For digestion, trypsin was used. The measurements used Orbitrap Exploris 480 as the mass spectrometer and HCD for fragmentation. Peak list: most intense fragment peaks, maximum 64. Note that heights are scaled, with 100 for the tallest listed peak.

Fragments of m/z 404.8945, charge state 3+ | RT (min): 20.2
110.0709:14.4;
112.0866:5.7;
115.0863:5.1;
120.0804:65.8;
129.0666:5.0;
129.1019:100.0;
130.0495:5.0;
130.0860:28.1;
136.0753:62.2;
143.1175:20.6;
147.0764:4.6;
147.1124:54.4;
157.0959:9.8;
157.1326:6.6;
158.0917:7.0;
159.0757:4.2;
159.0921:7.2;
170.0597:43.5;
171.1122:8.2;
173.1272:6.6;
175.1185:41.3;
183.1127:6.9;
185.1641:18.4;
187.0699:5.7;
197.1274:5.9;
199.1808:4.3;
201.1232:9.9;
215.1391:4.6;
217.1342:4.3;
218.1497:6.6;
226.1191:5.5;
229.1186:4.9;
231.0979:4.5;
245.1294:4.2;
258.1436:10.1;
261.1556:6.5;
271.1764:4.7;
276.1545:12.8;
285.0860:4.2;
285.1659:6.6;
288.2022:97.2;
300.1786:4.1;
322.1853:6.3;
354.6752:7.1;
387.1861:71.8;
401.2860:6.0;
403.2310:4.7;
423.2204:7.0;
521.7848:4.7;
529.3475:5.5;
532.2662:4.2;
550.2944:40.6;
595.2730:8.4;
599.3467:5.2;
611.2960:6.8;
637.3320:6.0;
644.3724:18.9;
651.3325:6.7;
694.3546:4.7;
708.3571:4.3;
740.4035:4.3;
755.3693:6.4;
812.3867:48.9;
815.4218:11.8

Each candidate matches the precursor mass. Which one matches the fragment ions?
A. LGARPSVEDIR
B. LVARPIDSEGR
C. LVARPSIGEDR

A: LGARPSVEDIR.

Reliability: very high
Annotated peaks: 175.1185: y1 +R, 288.2022: y2 +I, 403.2310: y3 +D, 532.2662: y4 +E, 815.4218: y7 +PSV, 521.7848: y9++ +AR, 550.2944: y10++ +G, 171.1122: b2 +LG, 158.0917: y1-NH3, 271.1764: y2-NH3, 143.1175: a2, 285.1659: GAR internal, 112.0866: Imm-R-NH3